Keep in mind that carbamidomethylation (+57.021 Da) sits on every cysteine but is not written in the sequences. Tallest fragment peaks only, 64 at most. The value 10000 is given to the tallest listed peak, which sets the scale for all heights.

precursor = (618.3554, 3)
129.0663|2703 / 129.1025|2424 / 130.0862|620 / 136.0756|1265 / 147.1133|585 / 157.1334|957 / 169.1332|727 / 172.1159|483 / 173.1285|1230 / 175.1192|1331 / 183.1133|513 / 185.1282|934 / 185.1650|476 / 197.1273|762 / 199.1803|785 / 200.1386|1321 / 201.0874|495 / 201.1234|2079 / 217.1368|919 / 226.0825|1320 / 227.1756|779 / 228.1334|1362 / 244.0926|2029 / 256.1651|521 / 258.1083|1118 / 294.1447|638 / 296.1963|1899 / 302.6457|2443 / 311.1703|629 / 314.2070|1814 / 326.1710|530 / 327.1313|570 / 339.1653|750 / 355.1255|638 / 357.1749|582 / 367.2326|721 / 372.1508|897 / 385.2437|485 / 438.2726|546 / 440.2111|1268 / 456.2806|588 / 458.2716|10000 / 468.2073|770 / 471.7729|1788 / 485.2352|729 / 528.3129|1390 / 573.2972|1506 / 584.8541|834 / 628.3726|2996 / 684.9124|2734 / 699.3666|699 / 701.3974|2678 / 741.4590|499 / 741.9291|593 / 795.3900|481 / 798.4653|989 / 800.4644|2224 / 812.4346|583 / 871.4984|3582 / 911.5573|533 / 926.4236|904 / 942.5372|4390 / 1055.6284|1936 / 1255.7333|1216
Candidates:
  GAENIISLLAAVKDPVSR, probability 99%
Modified residues: none
Chemical formula: C81H141N23O26
Precursor error: +1.4 ppm
Share of listed intensity explained: 79%
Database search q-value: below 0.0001
Protein: non-specific serine/threonine protein kinase (EmuJ_000457900, A0A068XY46)
Protein's organism: Echinococcus multilocularis
Measured neutral mass: 1852.044 Da
Peak labels:
* 458.2716 = y4+
* 942.5372 = y9+
* 871.4984 = y8+
* 628.3726 = y12++
* 684.9124 = y13++
* 129.0663 = b2+
* 701.3974 = y6+
* 800.4644 = y7+
* 201.1234 = int. IS
* 244.0926 = int. EN
* 1055.6284 = y10+
* 296.1963 = int. IIS-H2O
* 314.2070 = int. IIS
* 471.7729 = y9++
* 573.2972 = y5+
* 528.3129 = y10++
* 228.1334 = int. NI
* 175.1192 = y1+
* 200.1386 = int. NI-CO
* 226.0825 = int. EN-H2O
* 173.1285 = int. IS-CO
* 1255.7333 = y12+
* 258.1083 = b3+
* 798.4653 = y15++
* 157.1334 = int. LA-CO
* 185.1282 = int. LA
* 372.1508 = b4+
* 584.8541 = y11++
* 199.1803 = int. II-CO
* 227.1756 = int. II
* 468.2073 = b5-NH3+
* 197.1273 = int. PV
* 339.1653 = int. ENI-H2O
* 485.2352 = b5+
* 169.1332 = int. PV-CO
* 355.1255 = b4-NH3+
* 357.1749 = int. ENI
* 256.1651 = int. LAA
* 183.1133 = int. IS-H2O
* 741.4590 = y14++
* 201.0874 = int. AE
* 385.2437 = int. SLLA

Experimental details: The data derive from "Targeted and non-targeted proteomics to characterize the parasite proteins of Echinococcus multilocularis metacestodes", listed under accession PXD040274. Sample source (organism): Echinococcus multilocularis. Protease: trypsin. Fragmented using HCD.